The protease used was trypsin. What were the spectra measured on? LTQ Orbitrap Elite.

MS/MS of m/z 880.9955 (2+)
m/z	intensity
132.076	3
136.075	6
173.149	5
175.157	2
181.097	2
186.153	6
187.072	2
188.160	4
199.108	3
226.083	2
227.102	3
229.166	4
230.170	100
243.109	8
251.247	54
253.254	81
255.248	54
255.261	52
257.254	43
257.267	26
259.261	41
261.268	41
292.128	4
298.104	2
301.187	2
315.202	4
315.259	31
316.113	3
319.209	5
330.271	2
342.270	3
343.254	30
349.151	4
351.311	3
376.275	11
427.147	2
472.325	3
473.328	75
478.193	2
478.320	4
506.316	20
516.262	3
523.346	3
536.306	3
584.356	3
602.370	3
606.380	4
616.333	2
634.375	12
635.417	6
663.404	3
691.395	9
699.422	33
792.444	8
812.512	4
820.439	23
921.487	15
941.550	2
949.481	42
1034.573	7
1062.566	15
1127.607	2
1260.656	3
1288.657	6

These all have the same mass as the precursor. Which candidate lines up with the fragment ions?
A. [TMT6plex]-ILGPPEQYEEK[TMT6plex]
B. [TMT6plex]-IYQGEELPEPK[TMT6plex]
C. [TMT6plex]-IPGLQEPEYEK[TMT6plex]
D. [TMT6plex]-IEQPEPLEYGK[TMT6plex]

The answer is [TMT6plex]-IYQGEELPEPK[TMT6plex], option B.

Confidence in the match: high
Peaks accounted for:
136.08  immonium Y
230.17  tag ion
298.10  internal GEE-H2O
315.26  a1
316.11  internal GEE
343.25  b1
349.15  internal YQG
376.28  y1
473.33  y2
478.19  internal YQGE
478.32  a2
506.32  b2
584.36  y3-H2O
602.37  y3
606.38  a3
634.38  b3
663.40  a4
691.40  b4
699.42  y4
792.44  a5
812.51  y5
820.44  b5
921.49  a6
941.55  y6
949.48  b6
1034.57  a7
1062.57  b7
1127.61  y8
1288.66  b9